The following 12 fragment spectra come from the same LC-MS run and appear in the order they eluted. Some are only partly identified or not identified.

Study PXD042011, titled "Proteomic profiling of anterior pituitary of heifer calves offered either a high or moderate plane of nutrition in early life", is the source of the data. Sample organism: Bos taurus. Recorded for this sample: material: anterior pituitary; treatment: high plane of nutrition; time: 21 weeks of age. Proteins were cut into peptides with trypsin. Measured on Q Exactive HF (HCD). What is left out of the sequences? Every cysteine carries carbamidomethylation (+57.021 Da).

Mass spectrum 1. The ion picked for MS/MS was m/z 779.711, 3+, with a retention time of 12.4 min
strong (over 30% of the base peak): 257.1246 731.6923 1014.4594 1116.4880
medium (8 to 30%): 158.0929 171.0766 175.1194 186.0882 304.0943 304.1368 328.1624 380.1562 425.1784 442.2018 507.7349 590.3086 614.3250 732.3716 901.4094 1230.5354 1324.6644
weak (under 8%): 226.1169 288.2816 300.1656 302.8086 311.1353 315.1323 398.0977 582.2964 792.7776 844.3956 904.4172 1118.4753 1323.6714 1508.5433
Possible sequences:
#1 GSP[Oxidation]GPQGIKGENGKP[Oxidation]GPSGQNGER: 0.35
Interpreted peaks:
| m/z | ion |
|---|---|
| 158.0929 | y(1)-NH3 |
| 175.1194 | y(1) |
| 300.1656 | int(NGK) |
| 315.1323 | b(4) |
| 442.2018 | y(9)-H2O(2+) |
| 507.7349 | y(10)(2+) |
| 731.6923 | y(22)(3+) |
| 844.3956 | y(8) |
| 901.4094 | y(9) |
| 1014.4594 | y(10) |
| 1323.6714 | b(14) |
| 1324.6644 | b(14) M+1 |

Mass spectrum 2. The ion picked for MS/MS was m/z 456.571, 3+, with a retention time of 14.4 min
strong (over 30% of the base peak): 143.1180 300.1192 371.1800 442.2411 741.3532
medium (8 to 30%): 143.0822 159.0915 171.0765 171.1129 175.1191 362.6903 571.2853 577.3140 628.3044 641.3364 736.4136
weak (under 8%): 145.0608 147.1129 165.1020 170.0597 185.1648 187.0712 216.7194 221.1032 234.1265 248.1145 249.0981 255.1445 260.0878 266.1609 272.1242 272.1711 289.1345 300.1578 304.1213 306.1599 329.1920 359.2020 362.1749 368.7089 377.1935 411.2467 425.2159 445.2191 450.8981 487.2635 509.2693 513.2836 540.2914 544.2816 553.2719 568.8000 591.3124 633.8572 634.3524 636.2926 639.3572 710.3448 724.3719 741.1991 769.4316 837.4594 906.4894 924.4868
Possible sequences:
#1 WFQHKPGQSPR: 0.90
Interpreted peaks:
| m/z | ion |
|---|---|
| 159.0915 | W immonium |
| 175.1191 | y(1) |
| 255.1445 | y(2)-NH3 |
| 272.1711 | y(2) |
| 306.1599 | a(2) |
| 359.2020 | y(3) |
| 450.8981 | prec-NH3(3+) |
| 487.2635 | y(4) |
| 509.2693 | y(9)-NH3(2+) |
| 544.2816 | y(5) |
| 591.3124 | y(10)(2+) |
| 641.3364 | y(6) |
| 710.3448 | b(5)-NH3 |
| 769.4316 | y(7) |
| 906.4894 | y(8) |

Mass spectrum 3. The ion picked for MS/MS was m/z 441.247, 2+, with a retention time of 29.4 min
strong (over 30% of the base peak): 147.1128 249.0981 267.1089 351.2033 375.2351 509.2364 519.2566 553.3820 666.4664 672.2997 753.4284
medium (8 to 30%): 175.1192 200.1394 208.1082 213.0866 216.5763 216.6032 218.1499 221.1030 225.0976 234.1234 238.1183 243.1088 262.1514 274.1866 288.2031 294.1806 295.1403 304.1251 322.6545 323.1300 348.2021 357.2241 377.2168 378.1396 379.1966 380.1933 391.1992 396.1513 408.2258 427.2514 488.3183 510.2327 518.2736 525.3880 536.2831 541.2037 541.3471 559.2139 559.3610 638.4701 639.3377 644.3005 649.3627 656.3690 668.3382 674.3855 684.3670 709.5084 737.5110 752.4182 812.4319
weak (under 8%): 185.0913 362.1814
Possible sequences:
#1 GAPD[Dehydrated]AILSR: 0.85
Interpreted peaks:
| m/z | ion |
|---|---|
| 175.1192 | y(1) |
| 208.1082 | b(3)-H2O |
| 262.1514 | y(2) |
| 295.1403 | a(4) |
| 323.1300 | b(4) |
| 357.2241 | y(3)-H2O |
| 375.2351 | y(3) |
| 377.2168 | y(7)(2+) |
| 379.1966 | int(PD[Dehydrated]AI) |
| 488.3183 | y(4) |
| 541.3471 | y(5)-H2O |
| 559.3610 | y(5) |
| 639.3377 | y(6)-NH3 |
| 656.3690 | y(6) |
| 753.4284 | y(7) |

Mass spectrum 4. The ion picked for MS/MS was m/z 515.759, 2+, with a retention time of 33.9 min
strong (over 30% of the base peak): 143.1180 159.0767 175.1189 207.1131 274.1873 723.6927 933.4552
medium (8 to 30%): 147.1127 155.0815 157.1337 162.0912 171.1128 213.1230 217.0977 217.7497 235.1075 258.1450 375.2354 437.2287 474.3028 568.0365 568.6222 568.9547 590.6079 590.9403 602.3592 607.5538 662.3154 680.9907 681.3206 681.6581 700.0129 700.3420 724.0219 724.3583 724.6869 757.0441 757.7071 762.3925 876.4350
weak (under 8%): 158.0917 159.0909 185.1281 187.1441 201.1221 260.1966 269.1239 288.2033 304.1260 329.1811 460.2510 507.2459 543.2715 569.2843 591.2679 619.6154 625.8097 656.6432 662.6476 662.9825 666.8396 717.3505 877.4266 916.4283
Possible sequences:
#1 PGNCQVSLR: 0.99
Interpreted peaks:
| m/z | ion |
|---|---|
| 155.0815 | b(2) |
| 158.0917 | y(1)-NH3 |
| 175.1189 | y(1) |
| 269.1239 | b(3) |
| 288.2033 | y(2) |
| 375.2354 | y(3) |
| 474.3028 | y(4) |
| 507.2459 | prec-NH3(2+) |
| 602.3592 | y(5) |
| 762.3925 | y(6) |
| 876.4350 | y(7) |
| 916.4283 | y(8)-NH3 |
| 933.4552 | y(8) |

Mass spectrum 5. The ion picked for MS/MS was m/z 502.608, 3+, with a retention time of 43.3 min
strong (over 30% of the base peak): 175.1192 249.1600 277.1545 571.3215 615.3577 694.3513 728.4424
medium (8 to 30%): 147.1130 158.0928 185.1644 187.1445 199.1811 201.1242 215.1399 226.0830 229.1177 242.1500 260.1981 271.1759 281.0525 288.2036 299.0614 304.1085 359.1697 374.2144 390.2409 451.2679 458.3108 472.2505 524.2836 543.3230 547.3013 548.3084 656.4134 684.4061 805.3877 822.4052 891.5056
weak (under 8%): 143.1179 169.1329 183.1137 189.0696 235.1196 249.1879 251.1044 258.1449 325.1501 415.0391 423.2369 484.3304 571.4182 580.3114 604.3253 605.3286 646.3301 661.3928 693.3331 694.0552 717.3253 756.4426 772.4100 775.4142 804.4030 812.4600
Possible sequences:
#1 SRDLVIQNEYLR: 0.99
Interpreted peaks:
| m/z | ion |
|---|---|
| 158.0928 | y(1)-NH3 |
| 175.1192 | y(1) |
| 271.1759 | y(2)-NH3 |
| 277.1545 | b(5)-H2O(2+) |
| 288.2036 | y(2) |
| 359.1697 | b(3) |
| 451.2679 | y(3) |
| 472.2505 | b(4) |
| 543.3230 | a(5) |
| 571.3215 | b(5) |
| 580.3114 | y(4) |
| 656.4134 | a(6) |
| 684.4061 | b(6) |
| 694.3513 | y(5) |
| 804.4030 | y(6)-H2O |
| 805.3877 | y(6)-NH3 |
| 812.4600 | b(7) |
| 822.4052 | y(6) |

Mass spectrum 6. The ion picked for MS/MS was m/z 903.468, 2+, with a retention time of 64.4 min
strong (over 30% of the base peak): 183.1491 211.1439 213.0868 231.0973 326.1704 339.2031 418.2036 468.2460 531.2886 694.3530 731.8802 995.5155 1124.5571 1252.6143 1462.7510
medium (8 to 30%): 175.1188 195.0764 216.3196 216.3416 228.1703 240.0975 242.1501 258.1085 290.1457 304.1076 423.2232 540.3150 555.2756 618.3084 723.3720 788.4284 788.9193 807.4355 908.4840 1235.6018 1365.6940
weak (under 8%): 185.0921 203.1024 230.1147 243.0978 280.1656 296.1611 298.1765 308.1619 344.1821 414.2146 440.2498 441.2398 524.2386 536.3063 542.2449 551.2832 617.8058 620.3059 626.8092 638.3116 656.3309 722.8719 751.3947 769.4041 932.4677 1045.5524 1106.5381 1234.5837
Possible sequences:
#1 ETIPLQESTLYLQDR: 0.75
Interpreted peaks:
| m/z | ion |
|---|---|
| 175.1188 | y(1) |
| 183.1491 | int(IP-CO) |
| 203.1024 | a(2) |
| 211.1439 | int(IP) |
| 213.0868 | b(2)-H2O |
| 230.1147 | int(QE-CO) |
| 231.0973 | b(2) |
| 240.0975 | int(QE-H2O) |
| 242.1501 | int(LQ) |
| 258.1085 | int(QE) |
| 290.1457 | y(2) |
| 326.1704 | b(3)-H2O |
| 339.2031 | int(PLQ) |
| 344.1821 | b(3) |
| 418.2036 | y(3) |
| 423.2232 | b(4)-H2O |
| 468.2460 | int(PLQE) |
| 531.2886 | y(4) |
| 536.3063 | b(5)-H2O |
| 555.2756 | int(PLQES) |
| 617.8058 | y(10)-H2O(2+) |
| 618.3084 | y(10)-H2O(2+) M+1 |
| 626.8092 | y(10)(2+) |
| 694.3530 | y(5) |
| 722.8719 | y(12)-H2O(2+) |
| 723.3720 | y(12)-NH3(2+) |
| 731.8802 | y(12)(2+) |
| 788.4284 | y(13)(2+) |
| 807.4355 | y(6) |
| 908.4840 | y(7) |
| 995.5155 | y(8) |
| 1106.5381 | y(9)-H2O |
| 1124.5571 | y(9) |
| 1252.6143 | y(10) |
| 1365.6940 | y(11) |
| 1462.7510 | y(12) |

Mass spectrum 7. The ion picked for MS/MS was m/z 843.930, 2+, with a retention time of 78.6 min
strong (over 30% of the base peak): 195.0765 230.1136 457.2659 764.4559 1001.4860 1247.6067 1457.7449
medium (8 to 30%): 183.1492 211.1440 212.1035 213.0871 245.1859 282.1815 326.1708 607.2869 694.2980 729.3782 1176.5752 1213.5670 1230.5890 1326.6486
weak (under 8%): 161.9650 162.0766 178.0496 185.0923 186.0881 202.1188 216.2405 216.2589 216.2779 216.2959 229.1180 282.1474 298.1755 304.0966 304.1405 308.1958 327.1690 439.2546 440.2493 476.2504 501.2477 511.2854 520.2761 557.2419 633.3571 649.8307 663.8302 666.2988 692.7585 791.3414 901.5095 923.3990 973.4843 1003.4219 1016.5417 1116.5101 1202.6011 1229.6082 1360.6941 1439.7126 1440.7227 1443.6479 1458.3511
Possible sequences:
#1 TQPLACDHPPLPDIL: 0.99
Interpreted peaks:
| m/z | ion |
|---|---|
| 183.1492 | int(PL-CO) |
| 202.1188 | a(2) |
| 211.1440 | int(PL) |
| 212.1035 | b(2)-H2O |
| 213.0871 | b(2)-NH3 |
| 229.1180 | int(DI) |
| 230.1136 | b(2) |
| 245.1859 | y(2) |
| 282.1815 | int(PLA) |
| 308.1958 | int(PPL) |
| 326.1708 | int(LPD) |
| 327.1690 | b(3) |
| 439.2546 | y(4)-H2O |
| 440.2493 | b(4) |
| 457.2659 | y(4) |
| 511.2854 | b(5) |
| 520.2761 | int(PPLPD) |
| 557.2419 | int(PLACD) |
| 607.2869 | b(11)-NH3(2+) |
| 633.3571 | int(PPLPDI) |
| 694.2980 | int(PLACDH) |
| 729.3782 | y(13)(2+) |
| 764.4559 | y(7) |
| 901.5095 | y(8) |
| 923.3990 | b(8) |
| 1003.4219 | b(9)-NH3 |
| 1016.5417 | y(9) |
| 1176.5752 | y(10) |
| 1202.6011 | a(11) |
| 1213.5670 | b(11)-NH3 |
| 1229.6082 | y(11)-H2O |
| 1230.5890 | b(11) |
| 1247.6067 | y(11) |
| 1360.6941 | y(12) |
| 1457.7449 | y(13) |

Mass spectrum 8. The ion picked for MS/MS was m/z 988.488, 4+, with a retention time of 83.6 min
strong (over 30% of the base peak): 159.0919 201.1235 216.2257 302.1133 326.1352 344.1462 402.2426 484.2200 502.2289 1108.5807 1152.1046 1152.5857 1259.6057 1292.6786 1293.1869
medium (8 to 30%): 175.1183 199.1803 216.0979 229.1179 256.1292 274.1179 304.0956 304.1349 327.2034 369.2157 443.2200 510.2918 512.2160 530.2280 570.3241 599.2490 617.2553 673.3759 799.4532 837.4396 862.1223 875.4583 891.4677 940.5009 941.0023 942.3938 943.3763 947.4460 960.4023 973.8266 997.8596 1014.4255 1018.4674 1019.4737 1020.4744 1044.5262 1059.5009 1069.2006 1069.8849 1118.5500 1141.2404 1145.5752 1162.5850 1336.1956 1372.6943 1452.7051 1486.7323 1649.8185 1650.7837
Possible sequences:
#1 EVDWSQN[Deamidated]TATFSPAISPTHPGEGLVLRPLCTADLNR: 0.30
#2 EVDWSQNTATFSPAISPTHPGEGLVLRPLCTADLNR at M+1: 0.15
Interpreted peaks, taking the likeliest candidate:
| m/z | ion |
|---|---|
| 159.0919 | W immonium |
| 175.1183 | y(1) |
| 201.1235 | a(2) |
| 216.0979 | int(SQ) |
| 229.1179 | b(2) |
| 256.1292 | int(SPA) |
| 274.1179 | int(WS) |
| 302.1133 | int(DW) |
| 326.1352 | b(3)-H2O |
| 344.1462 | b(3) |
| 402.2426 | y(3) |
| 502.2289 | a(4) |
| 512.2160 | b(4)-H2O |
| 530.2280 | b(4) |
| 599.2490 | b(5)-H2O |
| 617.2553 | b(5) |
| 799.4532 | y(14)(2+) |
| 862.1223 | y(24)(3+) |
| 941.0023 | y(17)(2+) |
| 943.3763 | b(8)-H2O |
| 973.8266 | y(27)(3+) |
| 1014.4255 | b(9)-H2O |
| 1108.5807 | y(20)(2+) |
| 1141.2404 | y(32)(3+) |
| 1145.5752 | b(32)(3+) |
| 1152.1046 | y(21)(2+) |
| 1259.6057 | b(35)(3+) |
| 1292.6786 | y(24)(2+) |
| 1293.1869 | y(24)(2+) M+1 |
| 1336.1956 | y(25)(2+) |
| 1486.7323 | b(28)-NH3(2+) |

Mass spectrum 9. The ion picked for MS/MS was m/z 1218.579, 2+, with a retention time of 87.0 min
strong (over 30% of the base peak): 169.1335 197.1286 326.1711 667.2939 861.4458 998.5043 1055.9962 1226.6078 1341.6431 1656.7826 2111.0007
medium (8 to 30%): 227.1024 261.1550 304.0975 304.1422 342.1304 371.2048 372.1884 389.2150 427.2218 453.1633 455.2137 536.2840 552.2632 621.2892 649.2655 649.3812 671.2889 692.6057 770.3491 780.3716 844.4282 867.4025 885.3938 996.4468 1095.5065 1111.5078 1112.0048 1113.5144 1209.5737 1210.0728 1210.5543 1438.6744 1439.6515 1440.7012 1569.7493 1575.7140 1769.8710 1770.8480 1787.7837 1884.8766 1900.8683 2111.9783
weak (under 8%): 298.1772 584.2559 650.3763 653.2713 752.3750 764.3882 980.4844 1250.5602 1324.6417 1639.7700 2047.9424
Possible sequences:
#1 PVEPEDISEVDLDHPDLFQNK: 0.99
Interpreted peaks:
| m/z | ion |
|---|---|
| 169.1335 | a(2) |
| 197.1286 | b(2) |
| 227.1024 | int(EP) |
| 261.1550 | y(2) |
| 298.1772 | a(3) |
| 326.1711 | b(3) |
| 342.1304 | int(PED) |
| 371.2048 | y(3)-H2O |
| 372.1884 | y(3)-NH3 |
| 389.2150 | y(3) |
| 455.2137 | int(VEPE) |
| 536.2840 | y(4) |
| 552.2632 | b(5) |
| 667.2939 | b(6) |
| 671.2889 | int(PEDISE) |
| 752.3750 | a(7) |
| 764.3882 | y(6) |
| 780.3716 | b(7) |
| 844.4282 | y(7)-NH3 |
| 861.4458 | y(7) |
| 867.4025 | b(8) |
| 885.3938 | b(16)-H2O(2+) |
| 980.4844 | y(8)-H2O |
| 996.4468 | b(9) |
| 998.5043 | y(8) |
| 1055.9962 | y(18)(2+) |
| 1095.5065 | b(10) |
| 1111.5078 | y(19)-H2O(2+) |
| 1112.0048 | y(19)-NH3(2+) |
| 1113.5144 | y(9) |
| 1209.5737 | prec-H2O(2+) |
| 1210.0728 | prec-NH3(2+) |
| 1210.5543 | b(11) |
| 1226.6078 | y(10) |
| 1324.6417 | y(11)-NH3 |
| 1341.6431 | y(11) |
| 1438.6744 | b(13) |
| 1440.7012 | y(12) |
| 1569.7493 | y(13) |
| 1575.7140 | b(14) |
| 1639.7700 | y(14)-NH3 |
| 1656.7826 | y(14) |
| 1769.8710 | y(15) |
| 1787.7837 | b(16) |
| 1884.8766 | y(16) |
| 1900.8683 | b(17) |
| 2047.9424 | b(18) |
| 2111.0007 | y(18) |

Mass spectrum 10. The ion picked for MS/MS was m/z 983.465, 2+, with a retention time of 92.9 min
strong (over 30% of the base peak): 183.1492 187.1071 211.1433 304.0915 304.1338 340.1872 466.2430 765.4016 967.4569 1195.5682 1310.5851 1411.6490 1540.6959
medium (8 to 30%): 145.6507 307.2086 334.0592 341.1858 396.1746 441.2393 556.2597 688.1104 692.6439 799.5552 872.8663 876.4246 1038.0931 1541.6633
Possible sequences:
#1 DVPLETDDLSDWLYQR at M+1: 0.90
Interpreted peaks:
| m/z | ion |
|---|---|
| 187.1071 | a(2) |
| 340.1872 | int(PLE) |
| 466.2430 | y(3) |
| 556.2597 | int(PLETD) |
| 765.4016 | y(5) |
| 967.4569 | y(7) |
| 1195.5682 | y(9) |
| 1310.5851 | y(10) |
| 1411.6490 | y(11) |
| 1540.6959 | y(12) |

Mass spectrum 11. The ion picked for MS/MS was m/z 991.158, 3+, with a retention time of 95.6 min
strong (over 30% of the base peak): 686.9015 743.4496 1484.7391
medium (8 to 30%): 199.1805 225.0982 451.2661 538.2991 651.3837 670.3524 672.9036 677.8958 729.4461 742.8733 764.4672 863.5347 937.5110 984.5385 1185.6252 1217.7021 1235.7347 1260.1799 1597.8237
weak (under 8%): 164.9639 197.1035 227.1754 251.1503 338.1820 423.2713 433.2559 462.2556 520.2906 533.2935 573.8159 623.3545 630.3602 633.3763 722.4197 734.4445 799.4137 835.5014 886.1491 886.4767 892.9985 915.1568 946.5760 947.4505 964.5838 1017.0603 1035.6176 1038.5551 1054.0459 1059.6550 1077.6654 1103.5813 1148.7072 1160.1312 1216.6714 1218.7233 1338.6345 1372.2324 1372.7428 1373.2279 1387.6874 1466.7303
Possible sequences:
#1 NGDKPITFEVTVGNYGNEVDGLSRPHR: 0.30
Interpreted peaks:
| m/z | ion |
|---|---|
| 937.5110 | y(8) |

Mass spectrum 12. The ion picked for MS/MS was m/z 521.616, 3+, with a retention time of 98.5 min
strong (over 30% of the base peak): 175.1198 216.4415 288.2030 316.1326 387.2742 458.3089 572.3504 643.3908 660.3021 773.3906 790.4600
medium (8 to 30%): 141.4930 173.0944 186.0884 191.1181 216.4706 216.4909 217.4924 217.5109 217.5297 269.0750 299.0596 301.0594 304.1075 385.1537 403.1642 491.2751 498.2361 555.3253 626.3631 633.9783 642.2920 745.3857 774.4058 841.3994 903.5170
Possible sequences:
#1 PAM[Oxidation]SLSGLFANAVLR: 0.50
#2 P[Oxidation]AMSLSGLFANAVLR: 0.50
Interpreted peaks, taking the likeliest candidate:
| m/z | ion |
|---|---|
| 175.1198 | y(1) |
| 186.0884 | int(AN) |
| 288.2030 | y(2) |
| 316.1326 | b(3) |
| 385.1537 | b(4)-H2O |
| 387.2742 | y(3) |
| 403.1642 | b(4) |
| 458.3089 | y(4) |
| 498.2361 | b(5)-H2O |
| 555.3253 | y(5)-NH3 |
| 572.3504 | y(5) |
| 626.3631 | y(6)-NH3 |
| 642.2920 | b(7)-H2O |
| 643.3908 | y(6) |
| 660.3021 | b(7) |
| 773.3906 | b(8) |
| 790.4600 | y(7) |